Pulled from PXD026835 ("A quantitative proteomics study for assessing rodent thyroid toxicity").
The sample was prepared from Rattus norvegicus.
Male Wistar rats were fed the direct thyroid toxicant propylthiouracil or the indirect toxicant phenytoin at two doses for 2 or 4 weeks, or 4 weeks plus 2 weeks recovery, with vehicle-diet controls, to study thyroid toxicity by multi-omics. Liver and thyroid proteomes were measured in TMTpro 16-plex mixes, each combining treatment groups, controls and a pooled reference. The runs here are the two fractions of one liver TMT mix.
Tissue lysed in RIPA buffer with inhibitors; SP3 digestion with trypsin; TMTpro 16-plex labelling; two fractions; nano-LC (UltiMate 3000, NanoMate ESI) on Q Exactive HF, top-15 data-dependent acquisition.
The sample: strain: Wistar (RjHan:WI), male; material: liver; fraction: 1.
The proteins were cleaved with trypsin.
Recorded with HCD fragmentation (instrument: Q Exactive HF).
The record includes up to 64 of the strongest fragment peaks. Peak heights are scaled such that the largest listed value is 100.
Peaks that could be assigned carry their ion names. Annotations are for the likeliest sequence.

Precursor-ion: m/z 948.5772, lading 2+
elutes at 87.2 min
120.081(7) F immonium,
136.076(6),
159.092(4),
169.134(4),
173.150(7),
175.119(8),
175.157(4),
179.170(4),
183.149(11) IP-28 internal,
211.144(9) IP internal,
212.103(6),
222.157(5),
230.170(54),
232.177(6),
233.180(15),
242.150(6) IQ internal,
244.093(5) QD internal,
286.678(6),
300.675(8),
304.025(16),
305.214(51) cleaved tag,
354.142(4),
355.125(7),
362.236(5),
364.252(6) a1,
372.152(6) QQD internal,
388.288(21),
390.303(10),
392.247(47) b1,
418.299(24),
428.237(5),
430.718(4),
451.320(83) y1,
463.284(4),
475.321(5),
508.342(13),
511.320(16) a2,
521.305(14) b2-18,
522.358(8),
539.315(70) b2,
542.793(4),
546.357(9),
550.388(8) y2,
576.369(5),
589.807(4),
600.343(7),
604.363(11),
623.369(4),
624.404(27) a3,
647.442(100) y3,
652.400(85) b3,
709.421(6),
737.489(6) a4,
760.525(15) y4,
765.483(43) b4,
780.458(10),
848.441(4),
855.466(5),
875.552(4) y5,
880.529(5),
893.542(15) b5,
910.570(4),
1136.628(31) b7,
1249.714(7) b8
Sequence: [+304.2071]-SFIIQQDIPVK[+304.2071]
How sure: 99%
Error: +1.1 ppm | Bond coverage: 10 of 10 | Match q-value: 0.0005 | Stretches of unproven order: none